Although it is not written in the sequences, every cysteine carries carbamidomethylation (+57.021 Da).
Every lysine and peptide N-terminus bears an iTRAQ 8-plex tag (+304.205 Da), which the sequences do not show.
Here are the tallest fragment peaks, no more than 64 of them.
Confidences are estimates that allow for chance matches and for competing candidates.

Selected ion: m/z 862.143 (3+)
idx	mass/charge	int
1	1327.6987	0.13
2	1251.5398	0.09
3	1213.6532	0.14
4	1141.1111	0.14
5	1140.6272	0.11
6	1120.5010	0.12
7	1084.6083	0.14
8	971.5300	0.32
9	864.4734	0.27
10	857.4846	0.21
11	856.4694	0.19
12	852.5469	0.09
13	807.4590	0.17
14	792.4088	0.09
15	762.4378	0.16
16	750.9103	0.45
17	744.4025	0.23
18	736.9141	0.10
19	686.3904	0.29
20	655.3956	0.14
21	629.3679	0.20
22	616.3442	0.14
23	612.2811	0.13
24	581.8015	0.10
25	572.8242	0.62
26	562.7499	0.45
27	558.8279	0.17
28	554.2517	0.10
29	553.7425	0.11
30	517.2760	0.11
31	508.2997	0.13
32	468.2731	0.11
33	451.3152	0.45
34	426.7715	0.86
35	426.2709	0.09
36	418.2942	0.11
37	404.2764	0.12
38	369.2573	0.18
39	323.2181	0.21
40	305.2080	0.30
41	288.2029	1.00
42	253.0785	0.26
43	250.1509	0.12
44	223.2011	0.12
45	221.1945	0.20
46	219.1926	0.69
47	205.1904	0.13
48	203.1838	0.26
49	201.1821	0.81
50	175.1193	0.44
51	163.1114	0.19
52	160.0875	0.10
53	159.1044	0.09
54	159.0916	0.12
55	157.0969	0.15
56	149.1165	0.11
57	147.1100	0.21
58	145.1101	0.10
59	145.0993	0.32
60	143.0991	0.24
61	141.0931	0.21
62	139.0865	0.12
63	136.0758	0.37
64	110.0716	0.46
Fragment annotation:
288.20,y2
426.77,b2(2+)
572.82,b4(2+)
750.91,b7(2+)
175.12,y1
136.08,imm Y
971.53,y8
686.39,b6(2+)
864.47,b9(2+)
744.40,y6
857.48,y7
629.37,b5(2+)
856.47,prec-NH3(3+)
369.26,b1(2+)
807.46,b8(2+)
1213.65,y10
616.34,y5
1084.61,y9
508.30,b3(2+)
1327.70,y11
517.28,y4
852.55,b2
Ranking:
1. KDYEINELNIQVNDLR [0.99]
Modified residues: only the fixed ones
Calculated monoisotopic mass: 2583.4118 Da
Matched intensity: 44%
Observed mass: 2583.407 Da

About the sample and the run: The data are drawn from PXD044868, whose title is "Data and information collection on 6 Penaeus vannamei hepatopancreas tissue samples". Sample source (organism): Penaeus vannamei. The proteins had been digested by trypsin. Run on Q Exactive HF.